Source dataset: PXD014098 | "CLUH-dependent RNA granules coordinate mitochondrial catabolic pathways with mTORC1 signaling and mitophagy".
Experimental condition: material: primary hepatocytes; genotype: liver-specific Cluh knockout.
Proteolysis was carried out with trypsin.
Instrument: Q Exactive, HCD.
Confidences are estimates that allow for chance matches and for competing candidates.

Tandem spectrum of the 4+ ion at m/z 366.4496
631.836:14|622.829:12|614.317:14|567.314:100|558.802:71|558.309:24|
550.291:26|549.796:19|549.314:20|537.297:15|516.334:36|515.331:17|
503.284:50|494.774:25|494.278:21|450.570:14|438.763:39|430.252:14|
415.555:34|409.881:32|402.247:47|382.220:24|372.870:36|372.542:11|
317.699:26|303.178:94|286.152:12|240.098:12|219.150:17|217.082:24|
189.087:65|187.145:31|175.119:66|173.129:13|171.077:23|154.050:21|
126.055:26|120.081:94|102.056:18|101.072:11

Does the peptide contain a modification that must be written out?
The answer is no.

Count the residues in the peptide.
11 amino acid residues.

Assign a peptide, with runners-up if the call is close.
* LSEQELEFRRR: confident, 99%

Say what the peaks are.
m/z 567.314: y8^2
m/z 120.081: Imm-F
m/z 558.802: y8-NH3^2
m/z 175.119: y1
m/z 189.087: int SE-CO
m/z 503.284: y7^2
m/z 438.763: y6^2
m/z 317.699: y4^2
m/z 494.774: y7-NH3^2
m/z 217.082: int SE
m/z 382.220: y5^2
m/z 558.309: y8-H2O^2
m/z 494.278: y7-H2O^2
m/z 102.056: Imm-E
m/z 450.570: y10^3
m/z 631.836: y9^2
m/z 430.252: y6-NH3^2
m/z 173.129: a2
m/z 622.829: y9-H2O^2
m/z 101.072: Imm-Q

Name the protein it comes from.
MICOS complex subunit Mic60 (Immt, Q8CAQ8), residues 516 to 526.

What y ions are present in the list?
y1, y4, y5, y6, y7, y8, y9 and y10.